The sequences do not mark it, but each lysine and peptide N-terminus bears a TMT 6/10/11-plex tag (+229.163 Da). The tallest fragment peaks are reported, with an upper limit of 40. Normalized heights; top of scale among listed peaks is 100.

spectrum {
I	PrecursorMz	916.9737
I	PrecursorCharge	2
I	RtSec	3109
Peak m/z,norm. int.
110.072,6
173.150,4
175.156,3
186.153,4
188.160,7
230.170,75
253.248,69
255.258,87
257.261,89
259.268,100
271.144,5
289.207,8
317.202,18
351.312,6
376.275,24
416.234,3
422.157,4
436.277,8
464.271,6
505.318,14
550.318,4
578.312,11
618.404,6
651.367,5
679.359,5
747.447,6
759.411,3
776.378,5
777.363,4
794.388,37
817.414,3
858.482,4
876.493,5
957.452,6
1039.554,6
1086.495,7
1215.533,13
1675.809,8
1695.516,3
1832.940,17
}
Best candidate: SFNTDYEEIEK (0.99)
Calculated monoisotopic mass: 1831.9246 Da | Error: +4.5 ppm | Backbone bonds with an ion: 10 of 10 | Measured neutral mass: 1831.933 Da | Order not shown by the fragments: none
Peak labels: [(230.170, "whole tag"), (289.207, "a1"), (317.202, "b1"), (376.275, "y1"), (422.157, "int YEE"), (436.277, "a2"), (464.271, "b2"), (505.318, "y2"), (550.318, "a3"), (578.312, "b3"), (618.404, "y3"), (651.367, "a4"), (679.359, "b4"), (747.447, "y4"), (776.378, "b5-H2O"), (777.363, "b5-NH3"), (794.388, "b5"), (858.482, "y5-H2O"), (876.493, "y5"), (957.452, "b6"), (1039.554, "y6"), (1086.495, "b7"), (1215.533, "b8"), (1832.940, "parent")]

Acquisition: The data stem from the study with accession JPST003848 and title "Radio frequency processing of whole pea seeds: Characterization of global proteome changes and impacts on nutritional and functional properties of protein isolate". The sample was obtained from Lathyrus oleraceus subsp. oleraceus. Sample details: material: seed protein isolate. Proteins were digested with trypsin. Acquisition instrument: Q Exactive.